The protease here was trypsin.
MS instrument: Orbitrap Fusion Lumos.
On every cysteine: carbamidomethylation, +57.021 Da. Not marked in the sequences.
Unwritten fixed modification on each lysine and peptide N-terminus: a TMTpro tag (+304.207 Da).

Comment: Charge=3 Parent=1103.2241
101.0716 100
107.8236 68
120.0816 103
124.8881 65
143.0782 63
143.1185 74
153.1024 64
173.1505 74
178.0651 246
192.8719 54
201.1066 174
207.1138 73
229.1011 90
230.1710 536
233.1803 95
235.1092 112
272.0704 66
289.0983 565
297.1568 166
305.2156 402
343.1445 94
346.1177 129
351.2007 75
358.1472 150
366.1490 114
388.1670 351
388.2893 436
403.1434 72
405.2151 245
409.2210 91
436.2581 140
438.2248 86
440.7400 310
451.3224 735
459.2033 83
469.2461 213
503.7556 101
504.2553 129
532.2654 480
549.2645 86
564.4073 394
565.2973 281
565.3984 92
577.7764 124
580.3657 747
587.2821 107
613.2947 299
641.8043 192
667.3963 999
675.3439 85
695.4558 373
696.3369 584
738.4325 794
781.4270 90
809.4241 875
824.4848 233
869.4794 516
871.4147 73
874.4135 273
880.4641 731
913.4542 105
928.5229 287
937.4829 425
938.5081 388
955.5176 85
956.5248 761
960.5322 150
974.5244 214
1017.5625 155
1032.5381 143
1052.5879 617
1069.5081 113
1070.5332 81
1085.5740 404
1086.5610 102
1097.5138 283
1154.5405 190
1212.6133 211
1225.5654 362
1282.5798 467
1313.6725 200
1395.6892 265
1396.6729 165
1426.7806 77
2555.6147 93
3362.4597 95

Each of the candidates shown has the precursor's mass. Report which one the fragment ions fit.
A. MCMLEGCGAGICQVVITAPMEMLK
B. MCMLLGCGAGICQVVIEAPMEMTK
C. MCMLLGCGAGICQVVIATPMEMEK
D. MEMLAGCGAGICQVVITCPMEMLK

Result: D, MEMLAGCGAGICQVVITCPMEMLK. b and y ions matched to peaks: 7 for A, 2 for B, 3 for C and 19 for D.

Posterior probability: 99%
Peak identities:
101.0716	Q immonium
289.0983	AGC internal
305.2156	whole tag
346.1177	AGCG internal
358.1472	PME internal
388.1670	CQV internal
436.2581	b1
451.3224	y1
459.2033	GICQ internal
564.4073	y2
565.2973	b2
695.4558	y3
696.3369	b3
781.4270	a4
809.4241	b4
824.4848	y4
880.4641	b5
937.4829	b6
938.5081	y5-NH3
955.5176	y5
1052.5879	y6
1097.5138	b7
1154.5405	b8
1212.6133	y7
1225.5654	b9
1282.5798	b10
1313.6725	y8
1395.6892	b11